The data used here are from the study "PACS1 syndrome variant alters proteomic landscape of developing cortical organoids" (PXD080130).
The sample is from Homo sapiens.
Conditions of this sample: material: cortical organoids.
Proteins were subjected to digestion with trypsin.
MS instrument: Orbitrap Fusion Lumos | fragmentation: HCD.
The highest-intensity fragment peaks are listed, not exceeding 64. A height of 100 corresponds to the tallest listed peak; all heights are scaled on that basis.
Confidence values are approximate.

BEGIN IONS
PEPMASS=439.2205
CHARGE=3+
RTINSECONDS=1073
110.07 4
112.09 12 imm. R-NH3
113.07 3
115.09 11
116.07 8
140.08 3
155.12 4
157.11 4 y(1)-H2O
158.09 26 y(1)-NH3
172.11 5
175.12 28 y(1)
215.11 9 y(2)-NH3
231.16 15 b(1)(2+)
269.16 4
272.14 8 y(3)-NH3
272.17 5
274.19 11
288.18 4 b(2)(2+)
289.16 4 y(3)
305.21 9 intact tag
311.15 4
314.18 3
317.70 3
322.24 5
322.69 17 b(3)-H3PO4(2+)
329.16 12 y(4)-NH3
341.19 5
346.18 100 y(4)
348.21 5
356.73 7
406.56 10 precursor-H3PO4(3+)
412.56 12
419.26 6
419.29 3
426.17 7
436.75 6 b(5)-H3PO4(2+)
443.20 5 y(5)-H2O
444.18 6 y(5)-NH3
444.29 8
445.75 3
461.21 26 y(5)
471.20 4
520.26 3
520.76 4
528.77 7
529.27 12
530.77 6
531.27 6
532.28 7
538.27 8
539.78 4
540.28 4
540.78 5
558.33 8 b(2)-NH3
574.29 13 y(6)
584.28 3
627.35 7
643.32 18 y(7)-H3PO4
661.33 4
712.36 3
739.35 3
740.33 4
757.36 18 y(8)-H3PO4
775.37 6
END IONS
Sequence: [+304.2071]-RNS[+79.9663]LDGGGR, 99%
Theoretical neutral mass: 1314.6366 Da | Mass error: +2.3 ppm | Protein match: Kinesin-like protein KIF1C (KIF1C, O43896) | Measured neutral mass: 1314.640 Da